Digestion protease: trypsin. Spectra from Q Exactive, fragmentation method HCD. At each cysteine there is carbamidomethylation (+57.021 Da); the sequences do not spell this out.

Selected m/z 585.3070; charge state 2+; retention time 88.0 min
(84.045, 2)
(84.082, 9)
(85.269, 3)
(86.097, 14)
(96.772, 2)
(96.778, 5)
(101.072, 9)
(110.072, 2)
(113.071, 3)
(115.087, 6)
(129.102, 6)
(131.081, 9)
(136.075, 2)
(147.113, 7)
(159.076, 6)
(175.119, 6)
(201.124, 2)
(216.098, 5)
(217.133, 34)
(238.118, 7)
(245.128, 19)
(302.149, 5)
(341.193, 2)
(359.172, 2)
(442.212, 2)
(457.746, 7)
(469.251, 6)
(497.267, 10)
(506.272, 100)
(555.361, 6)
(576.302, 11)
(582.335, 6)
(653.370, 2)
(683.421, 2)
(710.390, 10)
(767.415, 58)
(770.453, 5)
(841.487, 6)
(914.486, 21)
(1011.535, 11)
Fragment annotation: 84.082 -> Imm-K-NH3 | 86.097 -> Imm-L/I | 110.072 -> Imm-H | 129.102 -> y1-H2O | 131.081 -> a2 | 147.113 -> y1 | 159.076 -> b2 | 217.133 -> PF-CO internal | 238.118 -> b3-H2O | 245.128 -> PF internal | 302.149 -> PFG internal | 341.193 -> y3 | 359.172 -> PFGG internal | 442.212 -> b5-H2O | 457.746 -> y10++ | 469.251 -> y5 | 506.272 -> y11++ | 576.302 -> p-H2O++ | 582.335 -> y6 | 653.370 -> y7 | 710.390 -> y8 | 767.415 -> y9 | 914.486 -> y10 | 1011.535 -> y11
Leading candidate: GTPFGGALGAGHK
Posterior probability: 99%
Not ruled out: none in contention
Modified residues: none
Chemical formula: C52H80N16O15
Explained intensity: 83%
Cleavages seen: 9 of 12
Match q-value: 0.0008
Measured neutral mass: 1168.599 Da
Residues the ladder does not order: G1-T2, G9-A10, G11-H12